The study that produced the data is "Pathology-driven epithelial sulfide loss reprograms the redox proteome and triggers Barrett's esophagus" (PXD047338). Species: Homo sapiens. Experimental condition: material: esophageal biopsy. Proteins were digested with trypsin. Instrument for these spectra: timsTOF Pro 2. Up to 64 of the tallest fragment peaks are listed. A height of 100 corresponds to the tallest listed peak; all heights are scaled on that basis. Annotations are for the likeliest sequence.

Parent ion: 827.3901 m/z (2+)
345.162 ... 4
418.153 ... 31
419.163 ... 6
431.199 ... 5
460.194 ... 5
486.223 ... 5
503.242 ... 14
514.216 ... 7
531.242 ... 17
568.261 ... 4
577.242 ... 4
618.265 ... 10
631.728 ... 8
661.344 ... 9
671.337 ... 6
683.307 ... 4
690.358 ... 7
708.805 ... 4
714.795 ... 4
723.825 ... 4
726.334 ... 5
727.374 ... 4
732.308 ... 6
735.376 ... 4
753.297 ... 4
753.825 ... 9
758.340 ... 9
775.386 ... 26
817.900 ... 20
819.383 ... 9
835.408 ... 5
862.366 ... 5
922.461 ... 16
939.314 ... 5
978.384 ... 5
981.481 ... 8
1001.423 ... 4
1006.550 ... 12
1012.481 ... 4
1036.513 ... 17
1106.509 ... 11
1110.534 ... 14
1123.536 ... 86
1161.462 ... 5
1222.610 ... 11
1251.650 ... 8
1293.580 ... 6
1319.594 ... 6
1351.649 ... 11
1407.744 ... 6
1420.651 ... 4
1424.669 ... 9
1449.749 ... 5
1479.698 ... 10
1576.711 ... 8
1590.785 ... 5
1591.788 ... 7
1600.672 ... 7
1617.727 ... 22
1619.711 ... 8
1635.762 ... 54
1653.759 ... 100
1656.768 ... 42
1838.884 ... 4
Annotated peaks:
y6: 661.344
y7: 775.386
y8: 922.461
y9: 1036.513
y10: 1123.536
y13: 1479.698
b4: 418.153
b5: 531.242
b6: 618.265
b7: 732.308
b13: 1420.651
y10-NH3: 1106.509
b5-NH3: 514.216
b8-NH3: 862.366
b11-NH3: 1161.462
a5: 503.242
prec: 1653.759
Proposed sequence: SSENISNFNNALESK
Confidence in the match: secure, 99%
Other candidates: n/a
Modified residues: none | Molecular formula: C68H108N20O28 | Intensity explained: 48% | Bond coverage: 8 of 14 | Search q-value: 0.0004 | Precursor neutral mass: 1652.766 Da | Order taken from the database: E3-N4, N10-E13, S14-K15